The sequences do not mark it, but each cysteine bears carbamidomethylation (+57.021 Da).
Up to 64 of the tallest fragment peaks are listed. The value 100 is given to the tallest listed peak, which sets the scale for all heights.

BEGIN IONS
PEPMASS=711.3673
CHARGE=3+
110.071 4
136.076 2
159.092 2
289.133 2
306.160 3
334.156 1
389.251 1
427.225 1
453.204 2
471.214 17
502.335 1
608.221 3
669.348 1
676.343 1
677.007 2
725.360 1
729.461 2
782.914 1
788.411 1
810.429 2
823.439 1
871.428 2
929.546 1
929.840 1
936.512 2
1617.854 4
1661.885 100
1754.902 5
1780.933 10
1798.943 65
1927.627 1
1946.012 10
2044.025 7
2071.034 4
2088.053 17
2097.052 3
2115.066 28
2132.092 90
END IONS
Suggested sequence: WFHPNITGVEAENLLLTR with a sodium ion in place of a proton (+21.982 Da); the site is not settled (0.90)
Protein: Tyrosine-protein phosphatase non-receptor type 11 (PTPN11, Q06124); Species: Homo sapiens
Fragment annotation:
ion	m/z
imm. H	110.071
imm. W	159.092
a2	306.160
b2	334.156
y3	389.251
b3-H2O	453.204
b3	471.214
y4	502.335
y6	729.461
y14 2+	782.914
y8	929.546
y15	1661.885
y16-H2O	1780.933
y16	1798.943
y17	1946.012
p	2132.092

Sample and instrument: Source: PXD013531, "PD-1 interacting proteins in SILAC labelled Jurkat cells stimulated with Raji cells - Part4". Sample source (organism): Homo sapiens. Sample conditions: strain: Jurkat T cells with heavy-labelled Raji B cells; material: PD-1-OST affinity-purified complexes from cell lysate; extract: Strep-Tactin affinity purification. Protease for the digest: trypsin. The mass spectrometer used for acquisition was Orbitrap Fusion Lumos. Where isotope peaks gave a fragment's charge, it was converted to its singly charged m/z.